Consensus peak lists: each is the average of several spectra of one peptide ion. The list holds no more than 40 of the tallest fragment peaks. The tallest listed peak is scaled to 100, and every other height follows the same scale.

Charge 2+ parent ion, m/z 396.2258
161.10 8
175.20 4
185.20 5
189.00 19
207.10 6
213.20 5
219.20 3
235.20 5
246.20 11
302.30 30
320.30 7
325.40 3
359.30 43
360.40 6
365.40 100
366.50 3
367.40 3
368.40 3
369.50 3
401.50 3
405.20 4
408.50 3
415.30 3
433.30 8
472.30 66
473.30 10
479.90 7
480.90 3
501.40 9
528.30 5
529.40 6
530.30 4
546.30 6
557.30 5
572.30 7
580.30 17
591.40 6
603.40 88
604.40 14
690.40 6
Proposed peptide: TSMLLAR (confidence 99%)
Explained intensity: 62% | Protein: Ribonucleoside-diphosphate reductase 2 subunit alpha (nrdE, P39452) | Position in protein: 508-514 | Taxon: Escherichia coli
Interpreted peaks:
m/z 175.20: y(1) +R
m/z 246.20: y(2) +A
m/z 359.30: y(3) +L
m/z 472.30: y(4) +L
m/z 603.40: y(5) +M
m/z 302.30: y(5)++
m/z 690.40: y(6) +S
m/z 189.00: b(2) +TS
m/z 320.30: b(3) +M
m/z 433.30: b(4) +L
m/z 546.30: b(5) +L
m/z 415.30: b(4)-H2O
m/z 528.30: b(5)-H2O
m/z 161.10: a(2)
m/z 405.20: a(4)
m/z 360.40: y(3) M+1
m/z 473.30: y(4) M+1
m/z 604.40: y(5) M+1

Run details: Sample from Escherichia coli. Fragmentation: CID. Low-resolution MS/MS; allow 0.5 m/z on fragment masses.